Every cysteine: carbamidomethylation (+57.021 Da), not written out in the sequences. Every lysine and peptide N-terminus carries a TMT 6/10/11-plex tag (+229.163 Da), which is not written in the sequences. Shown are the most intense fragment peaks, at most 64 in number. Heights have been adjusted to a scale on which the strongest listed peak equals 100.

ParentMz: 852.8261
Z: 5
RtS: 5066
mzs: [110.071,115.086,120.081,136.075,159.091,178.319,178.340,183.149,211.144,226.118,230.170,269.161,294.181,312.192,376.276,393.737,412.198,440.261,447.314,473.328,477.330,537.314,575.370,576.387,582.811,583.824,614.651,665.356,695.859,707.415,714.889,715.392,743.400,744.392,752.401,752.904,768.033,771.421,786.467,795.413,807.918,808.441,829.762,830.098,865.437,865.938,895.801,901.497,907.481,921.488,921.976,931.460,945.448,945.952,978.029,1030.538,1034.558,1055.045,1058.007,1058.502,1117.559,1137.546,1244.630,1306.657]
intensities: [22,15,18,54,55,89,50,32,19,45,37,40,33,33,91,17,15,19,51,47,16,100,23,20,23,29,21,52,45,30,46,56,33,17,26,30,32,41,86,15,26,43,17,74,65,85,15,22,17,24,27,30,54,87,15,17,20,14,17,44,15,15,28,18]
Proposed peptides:
1. KFCAGGSYVGEDCPQWMVPITISTSEDPNQAK, fairly confident, 90%
Mods: only the fixed ones
Calculated mass: 4259.0946 Da
Precursor mass error: -0.1 ppm
Intensity explained: 48%
Cleavages seen: 15 of 31
From protein: Puromycin-sensitive aminopeptidase (NPEPPS, P55786)
Species: Homo sapiens
What each peak is: y1 = 376.276, y2 = 447.314, y3 = 575.370, y5 = 786.467, y5²⁺ = 393.737, y6 = 901.497, y7 = 1030.538, y8 = 1117.559, b7²⁺ = 583.824, b8²⁺ = 665.356, b9²⁺ = 714.889, b10²⁺ = 743.400, b11²⁺ = 807.918, b12²⁺ = 865.437, b13²⁺ = 945.448, b15²⁺ = 1058.007, internal PIT-H2O = 294.181, internal PIT = 312.192, internal PQW = 412.198, Imm-F = 120.081, Imm-Y = 136.075, Imm-W = 159.091, intact tag = 230.170, b9²⁺ 13C = 715.392, b12²⁺ 13C = 865.938, b13²⁺ 13C = 945.952

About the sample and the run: The analysed material came from Homo sapiens. Conditions of this sample: material: cultured cells. Peptides were produced with trypsin as the protease. Fragmentation was carried out by HCD, with Orbitrap Fusion Lumos as the instrument.